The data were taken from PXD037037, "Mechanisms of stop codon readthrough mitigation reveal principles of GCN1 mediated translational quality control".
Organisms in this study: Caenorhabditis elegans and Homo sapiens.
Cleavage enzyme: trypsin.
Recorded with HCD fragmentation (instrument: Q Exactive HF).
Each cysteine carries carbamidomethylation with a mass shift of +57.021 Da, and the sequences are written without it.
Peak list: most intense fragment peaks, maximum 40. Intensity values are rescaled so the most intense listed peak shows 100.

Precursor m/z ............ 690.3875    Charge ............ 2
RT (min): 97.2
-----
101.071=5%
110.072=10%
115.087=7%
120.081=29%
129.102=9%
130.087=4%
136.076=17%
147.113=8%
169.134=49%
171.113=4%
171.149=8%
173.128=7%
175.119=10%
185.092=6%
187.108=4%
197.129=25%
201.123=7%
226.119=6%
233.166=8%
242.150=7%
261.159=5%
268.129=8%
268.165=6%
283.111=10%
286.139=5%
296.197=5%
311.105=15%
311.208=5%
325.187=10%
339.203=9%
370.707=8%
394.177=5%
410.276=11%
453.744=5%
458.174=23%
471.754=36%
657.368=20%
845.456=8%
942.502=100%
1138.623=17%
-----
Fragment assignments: 175.119 (y1 +R), 657.368 (y6), 845.456 (y8 +ST), 942.502 (y9 +P), 471.754 (y9 2+), 1138.623 (y11 +PV), 242.150 (b3 +AGL), 339.203 (b4 +P), 370.707 (y7-H2O 2+), 101.071 (a2), 311.208 (a4), 169.134 (internal-PV-CO), 171.113 (internal-GL), 173.128 (internal-IS-CO), 185.092 (internal-PS), 197.129 (internal-PV), 201.123 (internal-IS), 226.119 (internal-PQ), 268.129 (internal-PST-H2O), 268.165 (internal-GLP), 286.139 (internal-PST)
Call: AGLPVPSTPQGISR, probability 90%
Formula: C60H102N18O19; Precursor mass error: +2.6 ppm; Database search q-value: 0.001; Organism: Caenorhabditis elegans; Neutral mass: 1378.760 Da; Residues whose order the peaks leave open: A1-L3, S7-T8, P9-S13